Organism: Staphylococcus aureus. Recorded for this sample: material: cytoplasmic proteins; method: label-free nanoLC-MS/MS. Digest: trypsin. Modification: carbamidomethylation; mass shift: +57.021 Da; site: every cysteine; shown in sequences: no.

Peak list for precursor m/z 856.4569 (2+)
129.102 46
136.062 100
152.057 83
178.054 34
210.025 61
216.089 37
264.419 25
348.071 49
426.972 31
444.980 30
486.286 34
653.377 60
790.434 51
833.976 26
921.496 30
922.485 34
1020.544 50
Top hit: LQEHAIVMHPAPVNR
Confidence: uncertain, 60%
Could also be: none
Observed mass: 1710.899 Da
Peak assignments: y6 653.377, y7 790.434, y9 1020.544, b8 922.485